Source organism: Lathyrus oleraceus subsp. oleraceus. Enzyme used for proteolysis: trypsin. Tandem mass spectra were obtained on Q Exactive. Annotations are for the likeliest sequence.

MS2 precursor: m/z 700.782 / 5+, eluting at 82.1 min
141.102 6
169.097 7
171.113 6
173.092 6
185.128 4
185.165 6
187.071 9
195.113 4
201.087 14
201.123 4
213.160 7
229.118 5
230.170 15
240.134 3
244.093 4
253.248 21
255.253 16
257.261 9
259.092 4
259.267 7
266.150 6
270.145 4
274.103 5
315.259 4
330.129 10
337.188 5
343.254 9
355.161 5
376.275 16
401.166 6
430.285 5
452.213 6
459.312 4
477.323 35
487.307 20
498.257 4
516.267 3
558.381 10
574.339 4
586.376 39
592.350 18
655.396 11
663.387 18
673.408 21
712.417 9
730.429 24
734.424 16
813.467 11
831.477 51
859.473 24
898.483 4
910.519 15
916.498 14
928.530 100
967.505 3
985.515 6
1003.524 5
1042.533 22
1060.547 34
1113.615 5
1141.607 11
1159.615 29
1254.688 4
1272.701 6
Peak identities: 376.275 y1+ | 477.323 y2+ | 592.350 y3+ | 663.387 y4+ | 734.424 y5+ | 831.477 y6+ | 928.530 y7+ | 343.254 b1+ | 430.285 b2+ | 487.307 b3+ | 586.376 b4+ | 673.408 b5+ | 730.429 b6+ | 859.473 b7+ | 916.498 b8+ | 1003.524 b9+ | 1060.547 b10+ | 1159.615 b11+ | 1272.701 b12+ | 574.339 y3-H2O+ | 813.467 y6-H2O+ | 910.519 y7-H2O+ | 655.396 b5-H2O+ | 712.417 b6-H2O+ | 898.483 b8-H2O+ | 985.515 b9-H2O+ | 1042.533 b10-H2O+ | 1141.607 b11-H2O+ | 1254.688 b12-H2O+ | 315.259 a1+ | 459.312 a3+ | 558.381 a4+ | 141.102 int. PA-CO | 169.097 int. PA | 171.113 int. VA | 173.092 int. AT | 185.128 int. AI | 185.165 int. VI-CO | 187.071 int. GE | 195.113 int. PP | 201.087 int. AE | 201.123 int. SL | 213.160 int. VI | 229.118 int. VE | 240.134 int. PAA | 244.093 int. GEG | 259.092 int. EE | 266.150 int. PPA | 270.145 int. ATP | 274.103 int. SGE | 330.129 int. AEE | 337.188 int. PPAA | 355.161 int. PAAD | 401.166 int. AEEA | 452.213 int. PPAAD | 230.170 whole tag
Candidates:
1. (tmt)-ISGVSGEGSGVIVESSLVAEEAIATPPAADTK(tmt) (very high)
Calculated monoisotopic mass: 3498.8711 Da | Matched intensity: 92% | Cleavages seen: 19 of 31 | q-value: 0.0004 | Measured neutral mass: 3498.874 Da | Order not shown by the fragments: V13-T25